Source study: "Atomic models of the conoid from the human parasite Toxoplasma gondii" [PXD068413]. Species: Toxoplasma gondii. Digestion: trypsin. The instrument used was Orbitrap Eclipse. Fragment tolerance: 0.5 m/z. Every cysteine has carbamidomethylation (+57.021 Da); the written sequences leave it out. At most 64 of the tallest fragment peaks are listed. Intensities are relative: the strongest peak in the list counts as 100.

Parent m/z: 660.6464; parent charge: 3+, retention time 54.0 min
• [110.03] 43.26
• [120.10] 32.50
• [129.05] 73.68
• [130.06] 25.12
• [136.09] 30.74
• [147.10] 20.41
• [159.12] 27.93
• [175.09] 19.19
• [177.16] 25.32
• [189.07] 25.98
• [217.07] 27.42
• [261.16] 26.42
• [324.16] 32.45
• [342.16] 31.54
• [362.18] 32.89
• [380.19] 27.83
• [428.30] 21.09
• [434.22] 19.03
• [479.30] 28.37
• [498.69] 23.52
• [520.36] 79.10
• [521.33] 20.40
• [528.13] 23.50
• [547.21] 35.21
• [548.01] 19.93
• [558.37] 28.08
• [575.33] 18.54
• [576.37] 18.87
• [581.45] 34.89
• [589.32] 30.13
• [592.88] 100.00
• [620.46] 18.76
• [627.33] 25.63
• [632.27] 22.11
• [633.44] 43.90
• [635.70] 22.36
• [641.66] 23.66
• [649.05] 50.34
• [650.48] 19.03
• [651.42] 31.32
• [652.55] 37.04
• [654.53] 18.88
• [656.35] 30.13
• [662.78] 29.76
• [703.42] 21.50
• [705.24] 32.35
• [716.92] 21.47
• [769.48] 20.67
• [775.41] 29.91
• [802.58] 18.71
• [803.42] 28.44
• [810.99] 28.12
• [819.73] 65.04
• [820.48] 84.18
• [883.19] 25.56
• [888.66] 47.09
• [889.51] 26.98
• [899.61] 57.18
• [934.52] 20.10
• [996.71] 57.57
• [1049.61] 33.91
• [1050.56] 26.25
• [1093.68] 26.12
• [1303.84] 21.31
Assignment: GFHGEQFKDDWLSATGGK (confidence 99%)
Modified residues: none
Elemental formula: C89H126N24O28
Intensity explained: 47%
Bonds covered: 12 of 17
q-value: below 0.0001
Order taken from the database: G1-F2, G4-Q6, S13-A14
Fragment annotation:
110.03  immonium H
120.10  immonium F
147.10  y1
159.12  immonium W
177.16  a2
261.16  y3
342.16  b3
362.18  y4
520.36  y6
521.33  y6 M+1
528.13  y14^3 or b5
547.21  y15^3
581.45  b10^2
589.32  y11^2
592.88  y16^3
633.44  y7
656.35  b6
662.78  y12^2
775.41  a7
802.58  y8-NH3
803.42  b7
810.99  y15-H2O^2
819.73  y15^2 or y8
888.66  y16^2
934.52  y9
1049.61  y10
1050.56  y10 M+1